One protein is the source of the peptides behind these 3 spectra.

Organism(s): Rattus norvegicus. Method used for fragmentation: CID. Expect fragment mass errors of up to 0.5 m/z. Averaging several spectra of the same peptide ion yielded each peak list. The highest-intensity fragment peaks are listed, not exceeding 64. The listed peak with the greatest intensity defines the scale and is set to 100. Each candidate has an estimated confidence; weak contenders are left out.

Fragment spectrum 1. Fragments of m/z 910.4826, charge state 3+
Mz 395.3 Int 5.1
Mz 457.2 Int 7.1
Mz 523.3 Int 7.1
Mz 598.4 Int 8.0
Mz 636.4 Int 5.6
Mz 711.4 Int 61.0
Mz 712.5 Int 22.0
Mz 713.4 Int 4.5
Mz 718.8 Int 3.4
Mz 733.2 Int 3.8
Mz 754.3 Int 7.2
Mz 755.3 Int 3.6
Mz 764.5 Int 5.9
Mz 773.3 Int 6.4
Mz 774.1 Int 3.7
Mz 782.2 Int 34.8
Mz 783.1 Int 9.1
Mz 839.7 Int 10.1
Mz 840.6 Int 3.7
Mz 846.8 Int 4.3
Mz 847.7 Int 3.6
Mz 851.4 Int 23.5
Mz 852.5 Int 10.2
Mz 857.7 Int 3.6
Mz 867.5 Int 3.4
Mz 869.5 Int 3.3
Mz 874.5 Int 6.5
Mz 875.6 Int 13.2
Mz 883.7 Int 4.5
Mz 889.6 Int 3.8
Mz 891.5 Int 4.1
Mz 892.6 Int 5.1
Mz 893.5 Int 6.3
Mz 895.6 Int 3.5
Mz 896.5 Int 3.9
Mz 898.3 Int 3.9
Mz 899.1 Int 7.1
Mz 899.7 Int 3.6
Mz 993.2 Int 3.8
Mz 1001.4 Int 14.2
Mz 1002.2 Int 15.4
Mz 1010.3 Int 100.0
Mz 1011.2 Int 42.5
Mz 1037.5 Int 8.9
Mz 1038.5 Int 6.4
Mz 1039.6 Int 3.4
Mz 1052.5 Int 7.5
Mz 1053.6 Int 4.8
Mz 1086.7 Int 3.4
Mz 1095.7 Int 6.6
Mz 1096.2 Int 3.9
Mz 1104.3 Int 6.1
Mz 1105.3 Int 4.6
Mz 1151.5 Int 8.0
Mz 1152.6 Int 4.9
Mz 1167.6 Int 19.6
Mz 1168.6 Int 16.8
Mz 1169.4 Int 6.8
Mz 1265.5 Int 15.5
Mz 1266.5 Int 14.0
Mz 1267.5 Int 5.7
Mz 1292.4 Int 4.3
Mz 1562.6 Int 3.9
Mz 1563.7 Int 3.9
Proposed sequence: LKEVAGIPLMDPTVNNWSQIQTFK - confident, 99%
Annotation:
mz,ion
395.3,y3
598.4,b6
636.4,y5
711.4,b7
712.5,b7 isotope
764.5,y6
782.2,y13(2+)
839.7,y14(2+)
851.4,y7
852.5,y7 isotope
893.5,a9
1001.4,y17-17(2+) or y17-18(2+)
1010.3,y17(2+)
1037.5,y8
1052.5,b10
1053.6,b10 isotope
1151.5,y9
1152.6,y9 isotope
1167.6,b11
1168.6,b11 isotope
1265.5,y10
1266.5,y10 isotope

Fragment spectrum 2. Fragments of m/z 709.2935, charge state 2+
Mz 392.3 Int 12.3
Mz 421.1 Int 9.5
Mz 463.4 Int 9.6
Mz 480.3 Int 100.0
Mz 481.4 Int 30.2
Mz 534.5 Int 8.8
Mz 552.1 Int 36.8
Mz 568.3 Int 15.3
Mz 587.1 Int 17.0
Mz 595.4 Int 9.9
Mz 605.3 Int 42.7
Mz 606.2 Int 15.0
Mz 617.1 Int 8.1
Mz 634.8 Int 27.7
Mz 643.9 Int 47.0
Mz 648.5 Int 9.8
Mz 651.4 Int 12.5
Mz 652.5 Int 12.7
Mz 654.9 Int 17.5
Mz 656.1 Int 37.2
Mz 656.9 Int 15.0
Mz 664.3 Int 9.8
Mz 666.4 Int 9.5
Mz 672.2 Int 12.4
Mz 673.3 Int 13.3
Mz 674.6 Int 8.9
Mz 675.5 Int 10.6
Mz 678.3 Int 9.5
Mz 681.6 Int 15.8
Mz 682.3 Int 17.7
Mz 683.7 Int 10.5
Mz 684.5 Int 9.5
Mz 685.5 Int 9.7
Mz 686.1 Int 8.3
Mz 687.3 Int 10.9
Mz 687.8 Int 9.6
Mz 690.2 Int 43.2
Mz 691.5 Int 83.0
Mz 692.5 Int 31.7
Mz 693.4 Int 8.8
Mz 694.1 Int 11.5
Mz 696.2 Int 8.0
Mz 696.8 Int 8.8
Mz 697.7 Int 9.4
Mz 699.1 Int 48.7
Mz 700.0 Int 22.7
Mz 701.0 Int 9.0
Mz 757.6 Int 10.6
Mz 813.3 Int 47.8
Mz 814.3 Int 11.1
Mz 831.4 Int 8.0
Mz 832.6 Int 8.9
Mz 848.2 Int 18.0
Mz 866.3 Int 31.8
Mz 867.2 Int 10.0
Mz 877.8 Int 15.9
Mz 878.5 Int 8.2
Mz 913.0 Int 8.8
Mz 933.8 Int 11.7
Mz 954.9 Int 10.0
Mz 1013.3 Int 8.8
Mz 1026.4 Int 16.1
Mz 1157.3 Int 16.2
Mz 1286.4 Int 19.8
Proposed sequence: MDGTSLNFC(+57.02)MEL - confident, 98%
Annotation:
mz,ion
392.3,y3
552.1,y4
587.1,b6-18
605.3,b6
606.2,b6 isotope
699.1,y5
700.0,y5 isotope
813.3,y6
814.3,y6 isotope
848.2,b8-18
866.3,b8
867.2,b8 isotope
1013.3,y8
1026.4,b9
1157.3,b10
1286.4,y11 or b11

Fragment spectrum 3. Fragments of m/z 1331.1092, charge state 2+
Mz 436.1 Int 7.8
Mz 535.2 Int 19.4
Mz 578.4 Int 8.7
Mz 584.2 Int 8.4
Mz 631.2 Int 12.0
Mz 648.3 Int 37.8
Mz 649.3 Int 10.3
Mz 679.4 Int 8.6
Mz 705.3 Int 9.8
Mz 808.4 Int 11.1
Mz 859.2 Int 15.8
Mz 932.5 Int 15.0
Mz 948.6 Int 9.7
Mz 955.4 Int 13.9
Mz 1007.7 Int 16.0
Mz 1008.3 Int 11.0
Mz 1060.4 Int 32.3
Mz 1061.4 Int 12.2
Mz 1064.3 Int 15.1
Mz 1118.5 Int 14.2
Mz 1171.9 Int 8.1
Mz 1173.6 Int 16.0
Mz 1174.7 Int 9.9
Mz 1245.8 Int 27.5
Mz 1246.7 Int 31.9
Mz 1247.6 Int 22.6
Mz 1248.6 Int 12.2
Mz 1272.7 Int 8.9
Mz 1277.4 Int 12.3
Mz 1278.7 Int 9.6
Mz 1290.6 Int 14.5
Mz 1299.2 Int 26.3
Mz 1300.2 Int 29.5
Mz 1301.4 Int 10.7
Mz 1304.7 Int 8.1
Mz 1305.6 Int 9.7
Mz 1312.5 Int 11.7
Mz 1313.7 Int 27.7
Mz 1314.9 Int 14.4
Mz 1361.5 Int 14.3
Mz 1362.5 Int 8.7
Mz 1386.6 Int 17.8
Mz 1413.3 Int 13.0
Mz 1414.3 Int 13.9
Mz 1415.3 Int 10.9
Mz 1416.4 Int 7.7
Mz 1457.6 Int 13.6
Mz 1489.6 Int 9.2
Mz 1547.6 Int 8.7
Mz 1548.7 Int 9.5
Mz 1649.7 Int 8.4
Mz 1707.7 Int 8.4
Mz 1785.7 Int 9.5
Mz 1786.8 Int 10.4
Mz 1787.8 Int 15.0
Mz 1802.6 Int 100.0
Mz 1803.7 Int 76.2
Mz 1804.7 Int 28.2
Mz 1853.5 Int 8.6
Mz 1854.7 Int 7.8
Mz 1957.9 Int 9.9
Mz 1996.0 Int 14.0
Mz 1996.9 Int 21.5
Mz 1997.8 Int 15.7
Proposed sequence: M(+15.99)C(+57.02)QVLPNPGTWNEYFETFINGK - confident, 99%
Annotation:
mz,ion
436.1,b3
535.2,b4
578.4,y5
631.2,b5-17
648.3,b5
649.3,b5 isotope
679.4,y6
808.4,y7
859.2,b7
955.4,y8
1007.7,y17(2+)
1118.5,y9
1361.5,y11
1362.5,y11 isotope
1547.6,y12
1548.7,y12 isotope
1785.7,y15-17
1786.8,y15-17 isotope
1802.6,y15
1803.7,y15 isotope
1996.9,y17-17
1997.8,y17-17 isotope

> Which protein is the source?
Sulfotransferase 1C2A (Sult1c2a, Q9WUW9).

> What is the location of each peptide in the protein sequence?
LKEVAGIPLMDPTVNNWSQIQTFK (13-36), MCQVLPNPGTWNEYFETFINGK (146-167), MDGTSLNFCMEL (285-296).

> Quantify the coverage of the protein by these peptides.
Covered: 58 of 296 residues = 20%.